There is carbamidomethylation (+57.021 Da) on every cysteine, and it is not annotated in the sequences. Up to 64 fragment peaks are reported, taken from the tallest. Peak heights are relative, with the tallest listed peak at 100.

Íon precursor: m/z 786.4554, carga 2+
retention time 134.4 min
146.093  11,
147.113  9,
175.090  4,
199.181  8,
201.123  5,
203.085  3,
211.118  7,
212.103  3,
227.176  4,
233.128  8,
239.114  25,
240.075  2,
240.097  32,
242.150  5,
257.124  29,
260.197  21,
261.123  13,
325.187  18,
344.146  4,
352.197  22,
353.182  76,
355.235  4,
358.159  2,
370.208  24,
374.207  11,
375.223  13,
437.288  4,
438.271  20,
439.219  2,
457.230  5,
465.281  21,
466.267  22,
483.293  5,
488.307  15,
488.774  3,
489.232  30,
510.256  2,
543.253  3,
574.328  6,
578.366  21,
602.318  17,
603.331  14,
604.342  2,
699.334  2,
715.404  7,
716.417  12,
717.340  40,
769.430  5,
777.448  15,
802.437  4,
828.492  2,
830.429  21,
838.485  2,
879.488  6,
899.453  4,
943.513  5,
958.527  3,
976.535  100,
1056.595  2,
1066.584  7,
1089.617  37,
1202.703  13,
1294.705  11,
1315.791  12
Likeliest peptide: QQLILPYLDIDIK
Match confidence: almost certain, 99%
PTMs: none
Elemental formula: C74H122N16O21
Monoisotopic mass: 1570.8970 Da
Matched intensity: 83%
Backbone bonds with an ion: 11 of 12
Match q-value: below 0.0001
From protein: Isocitrate dehydrogenase [NADP] (B9G79_01070, A0A1Z3N448)
Location: 28-40
Organism: Bdellovibrio bacteriovorus
Observed mass: 1570.896 Da
Order not fixed by the main ion series: none
Peaks accounted for:
y8 976.535
b3-NH3 353.182
int(PYLDID) 717.340
y9 1089.617
b2-NH3 240.097
int(PYLD) 489.232
b2 257.124
b2-H2O 239.114
b3 370.208
b4-NH3 466.267
b3-H2O 352.197
b4-H2O 465.281
y2 260.197
b5-H2O 578.366
int(PYLDI) 602.318
precursor-H2O²⁺ 777.448
y4 488.307
y5 603.331
y3 375.223
y10 1202.703
int(PY) 261.123
y11 1315.791
y6 716.417
int(LPY) 374.207
b11-H2O 1294.705
y1 147.113
int(LI-CO) 199.181
int(PY-CO) 233.128
b9-H2O 1066.584
y7 879.488
int(LDID) 457.230
b4 483.293
int(QL) 242.150
int(QLI) 355.235
int(DID) 344.146
int(LI) 227.176
y8²⁺ 488.774
y8-H2O 958.527
b7-H2O 838.485

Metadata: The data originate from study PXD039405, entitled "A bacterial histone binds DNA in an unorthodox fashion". Experimental condition: organism: Bdellovibrio bacteriovorus; material: cells; extract: whole cell extract; method: Q Exactive, HCD, 120 min gradient. Digest: trypsin. Peptides were fragmented with HCD.